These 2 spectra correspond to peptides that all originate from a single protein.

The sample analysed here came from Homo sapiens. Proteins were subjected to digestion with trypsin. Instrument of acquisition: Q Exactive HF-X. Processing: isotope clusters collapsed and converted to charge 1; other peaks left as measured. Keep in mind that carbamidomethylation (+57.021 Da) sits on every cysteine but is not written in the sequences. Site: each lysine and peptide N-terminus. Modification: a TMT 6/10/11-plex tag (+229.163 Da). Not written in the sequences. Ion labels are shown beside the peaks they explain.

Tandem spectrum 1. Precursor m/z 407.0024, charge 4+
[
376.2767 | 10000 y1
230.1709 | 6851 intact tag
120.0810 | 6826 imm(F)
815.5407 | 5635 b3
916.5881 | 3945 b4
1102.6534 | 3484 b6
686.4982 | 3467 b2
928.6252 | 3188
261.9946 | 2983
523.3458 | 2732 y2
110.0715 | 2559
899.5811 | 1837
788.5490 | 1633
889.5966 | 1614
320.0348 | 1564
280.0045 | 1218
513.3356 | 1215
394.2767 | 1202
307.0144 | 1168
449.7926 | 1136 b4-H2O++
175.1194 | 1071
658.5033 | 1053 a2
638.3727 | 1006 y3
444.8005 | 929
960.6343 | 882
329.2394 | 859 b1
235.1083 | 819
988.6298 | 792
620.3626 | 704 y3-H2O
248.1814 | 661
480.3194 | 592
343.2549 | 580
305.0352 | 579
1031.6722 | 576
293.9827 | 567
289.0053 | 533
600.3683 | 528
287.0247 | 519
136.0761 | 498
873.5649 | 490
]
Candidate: VKETADFK [99%]

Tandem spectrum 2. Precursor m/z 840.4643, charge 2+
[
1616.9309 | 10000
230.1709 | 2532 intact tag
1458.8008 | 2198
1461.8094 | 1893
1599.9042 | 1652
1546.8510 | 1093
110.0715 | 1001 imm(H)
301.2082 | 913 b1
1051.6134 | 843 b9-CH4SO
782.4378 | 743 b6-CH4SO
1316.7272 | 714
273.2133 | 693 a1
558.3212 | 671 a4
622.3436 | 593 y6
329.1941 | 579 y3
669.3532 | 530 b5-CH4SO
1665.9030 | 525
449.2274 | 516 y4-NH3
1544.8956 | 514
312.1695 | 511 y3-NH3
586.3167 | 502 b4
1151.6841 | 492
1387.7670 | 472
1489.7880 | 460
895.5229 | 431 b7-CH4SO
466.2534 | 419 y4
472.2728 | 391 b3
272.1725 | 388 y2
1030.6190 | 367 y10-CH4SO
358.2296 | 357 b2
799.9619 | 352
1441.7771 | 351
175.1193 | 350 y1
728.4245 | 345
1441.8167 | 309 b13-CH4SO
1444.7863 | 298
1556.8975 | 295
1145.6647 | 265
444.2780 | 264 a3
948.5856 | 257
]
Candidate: AGNNM[+15.9949]LLVGVHGPR [99%]

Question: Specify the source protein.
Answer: Filamin-A (FLNA, P21333).